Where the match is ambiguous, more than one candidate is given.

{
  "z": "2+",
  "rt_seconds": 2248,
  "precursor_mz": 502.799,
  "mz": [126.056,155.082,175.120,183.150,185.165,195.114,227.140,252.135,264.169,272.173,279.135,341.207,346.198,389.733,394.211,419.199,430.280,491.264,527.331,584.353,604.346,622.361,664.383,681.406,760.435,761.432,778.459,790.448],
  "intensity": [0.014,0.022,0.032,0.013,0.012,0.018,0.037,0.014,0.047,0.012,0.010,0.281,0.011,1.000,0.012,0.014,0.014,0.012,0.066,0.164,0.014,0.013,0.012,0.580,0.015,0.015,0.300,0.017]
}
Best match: [Acetyl]-ALPPGPAALR
Confidence: very strong, 99%
Mods: acetylation on the N-terminus
Chemical formula: C46H77N13O12
Matched intensity: 95%
Backbone bonds with an ion: 6 of 9
Source protein: Transmembrane protein 25 (TMEM25, Q86YD3)
Location: 2-11
Precursor neutral mass: 1003.583 Da
Fragment annotation: y1 175.120; y4 430.280; y5 527.331; y5^2 264.169; y6 584.353; y7 681.406; y7^2 341.207; y8 778.459; y8^2 389.733; b2 227.140; y7-NH3 664.383; y8-NH3 761.432; int. PG 155.082; int. PP 195.114; int. PPG 252.135; int. PGPAA 394.211; int. PPGPAA 491.264

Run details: The sample analysed here came from Homo sapiens. Protease: trypsin. These are HCD spectra.